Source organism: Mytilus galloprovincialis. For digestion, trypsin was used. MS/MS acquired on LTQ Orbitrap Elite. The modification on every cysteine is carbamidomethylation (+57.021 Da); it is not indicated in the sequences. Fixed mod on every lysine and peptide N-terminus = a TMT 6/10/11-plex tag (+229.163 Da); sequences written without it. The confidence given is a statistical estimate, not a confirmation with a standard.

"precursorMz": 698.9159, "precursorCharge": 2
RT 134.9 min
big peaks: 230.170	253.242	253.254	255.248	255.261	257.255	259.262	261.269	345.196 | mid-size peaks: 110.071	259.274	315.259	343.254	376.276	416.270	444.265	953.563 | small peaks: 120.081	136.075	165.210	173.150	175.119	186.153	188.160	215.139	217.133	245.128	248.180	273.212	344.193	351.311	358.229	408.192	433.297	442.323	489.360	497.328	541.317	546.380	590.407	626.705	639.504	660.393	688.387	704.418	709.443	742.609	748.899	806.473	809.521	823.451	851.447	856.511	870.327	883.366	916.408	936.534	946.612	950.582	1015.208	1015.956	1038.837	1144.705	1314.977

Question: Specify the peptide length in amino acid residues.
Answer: Peptide length = 8 residues.

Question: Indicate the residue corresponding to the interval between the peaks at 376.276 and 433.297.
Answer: Observed 57.021, residue mass 57.021, matched to glycine (G).

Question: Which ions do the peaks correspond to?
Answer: y1 = 376.276 | y2 = 433.297 | y3 = 546.380 | y4 = 709.443 | y5 = 856.511 | y6 = 953.563 | b1 = 345.196 | b2 = 444.265 | b3 = 541.317 | b4 = 688.387 | b5 = 851.447 | y6-NH3 = 936.534 | a2 = 416.270 | a4 = 660.393 | a5 = 823.451 | F immonium = 120.081 | Y immonium = 136.075 | tag ion = 230.170

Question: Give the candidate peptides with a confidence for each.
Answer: DVPFYLGK [0.99]

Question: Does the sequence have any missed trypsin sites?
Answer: Zero missed sites.

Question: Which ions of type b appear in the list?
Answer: b1, b2, b3, b4 and b5.

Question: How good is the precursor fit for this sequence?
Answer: That is an error of +0.3 ppm, since the calculated m/z is 698.9157.